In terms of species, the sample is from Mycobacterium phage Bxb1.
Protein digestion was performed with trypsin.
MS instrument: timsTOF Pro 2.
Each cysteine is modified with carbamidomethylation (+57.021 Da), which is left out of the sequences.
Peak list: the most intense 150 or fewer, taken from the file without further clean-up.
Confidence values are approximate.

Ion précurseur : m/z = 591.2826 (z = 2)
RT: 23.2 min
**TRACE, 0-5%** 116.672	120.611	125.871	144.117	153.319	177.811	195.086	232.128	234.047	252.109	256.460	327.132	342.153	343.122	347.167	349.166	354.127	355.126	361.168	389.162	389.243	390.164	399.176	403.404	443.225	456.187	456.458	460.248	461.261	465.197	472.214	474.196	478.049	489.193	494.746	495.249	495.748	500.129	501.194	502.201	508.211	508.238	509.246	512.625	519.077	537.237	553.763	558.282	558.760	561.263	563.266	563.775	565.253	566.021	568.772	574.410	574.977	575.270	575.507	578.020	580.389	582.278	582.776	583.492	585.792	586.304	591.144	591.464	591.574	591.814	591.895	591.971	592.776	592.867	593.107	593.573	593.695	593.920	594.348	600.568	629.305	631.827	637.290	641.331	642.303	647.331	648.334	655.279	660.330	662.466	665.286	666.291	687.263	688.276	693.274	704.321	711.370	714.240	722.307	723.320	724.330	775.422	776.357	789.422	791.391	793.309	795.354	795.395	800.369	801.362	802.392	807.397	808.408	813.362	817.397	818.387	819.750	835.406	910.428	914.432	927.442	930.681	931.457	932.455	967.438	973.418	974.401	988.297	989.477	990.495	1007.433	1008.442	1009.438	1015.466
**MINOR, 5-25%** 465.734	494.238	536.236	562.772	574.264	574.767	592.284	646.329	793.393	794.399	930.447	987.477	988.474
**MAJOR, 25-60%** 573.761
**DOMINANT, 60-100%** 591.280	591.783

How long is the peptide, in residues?
10 residues long.

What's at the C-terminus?
It is arginine (R).

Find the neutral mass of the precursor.
Subtract 1.00728 from the m/z and multiply the result by 2: 1180.551 Da.

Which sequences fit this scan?
GHGHFWLGDR
How sure: almost certain

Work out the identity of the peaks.
m/z 591.280: prec^2
m/z 591.783: prec^2+i
m/z 987.477: y8
m/z 793.393: y6
m/z 794.399: y6+i
m/z 646.329: y5
m/z 988.474: y8+i
m/z 494.238: y8^2
m/z 930.447: y7
m/z 465.734: y7^2
m/z 536.236: b5
m/z 562.772: y9^2
m/z 389.162: b4
m/z 582.776: prec-NH3^2
m/z 931.457: y7+i
m/z 582.278: prec-H2O^2
m/z 989.477: y8+2i
m/z 460.248: y4
m/z 932.455: y7+2i
m/z 347.167: y3
m/z 1007.433: b9
m/z 537.237: b5+i
m/z 472.214: WLGD internal
m/z 508.238: a5
m/z 361.168: a4
m/z 1008.442: b9+i
m/z 195.086: b2
m/z 252.109: b3
m/z 553.763: y9-H2O^2
m/z 647.331: y5+i
m/z 722.307: b6
m/z 776.357: y6-NH3
m/z 342.153: GHF internal
m/z 443.225: y4-NH3
m/z 817.397: b7-H2O
m/z 807.397: a7
m/z 390.164: b4+i
m/z 509.246: a5+i
m/z 629.305: y5-NH3
m/z 648.334: y5+2i
m/z 835.406: b7
m/z 1009.438: b9+2i

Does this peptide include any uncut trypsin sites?
No, none.

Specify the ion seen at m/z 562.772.
Assignment for m/z 562.772: y9^2, i.e. the last 9 residues (HGHFWLGDR), charge 2+.

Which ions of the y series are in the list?
y3, y4, y5, y6, y7, y8 and y9.

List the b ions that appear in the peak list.
b2, b3, b4, b5, b6, b7 and b9.